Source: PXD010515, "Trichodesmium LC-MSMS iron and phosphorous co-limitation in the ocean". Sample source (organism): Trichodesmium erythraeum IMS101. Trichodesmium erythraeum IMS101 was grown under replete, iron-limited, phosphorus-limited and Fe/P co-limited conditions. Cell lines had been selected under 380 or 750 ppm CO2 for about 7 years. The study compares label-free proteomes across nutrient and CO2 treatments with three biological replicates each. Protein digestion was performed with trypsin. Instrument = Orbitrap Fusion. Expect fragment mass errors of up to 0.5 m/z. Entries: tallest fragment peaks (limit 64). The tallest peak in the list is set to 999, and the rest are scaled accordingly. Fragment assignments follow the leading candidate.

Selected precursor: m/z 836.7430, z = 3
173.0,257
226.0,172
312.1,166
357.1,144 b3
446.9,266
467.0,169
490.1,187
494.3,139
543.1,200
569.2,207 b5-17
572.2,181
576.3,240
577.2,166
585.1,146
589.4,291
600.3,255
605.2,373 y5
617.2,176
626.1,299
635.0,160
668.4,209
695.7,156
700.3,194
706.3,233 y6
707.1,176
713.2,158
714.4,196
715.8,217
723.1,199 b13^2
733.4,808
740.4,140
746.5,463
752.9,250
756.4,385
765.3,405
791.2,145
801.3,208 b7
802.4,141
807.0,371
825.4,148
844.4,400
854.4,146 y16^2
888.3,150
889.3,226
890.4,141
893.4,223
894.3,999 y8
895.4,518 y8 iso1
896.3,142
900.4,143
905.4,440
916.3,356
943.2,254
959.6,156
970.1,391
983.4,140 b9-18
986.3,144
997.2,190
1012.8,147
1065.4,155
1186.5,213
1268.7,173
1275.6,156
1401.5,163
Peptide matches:
1) IDKDNQSISITDNGIGMTTDEIK - 0.90
Modifications: none
Chemical formula: C103H174N28O42S
Backbone bonds with an ion: 6 of 22
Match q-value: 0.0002
Species: Trichodesmium erythraeum
Precursor neutral mass: 2507.207 Da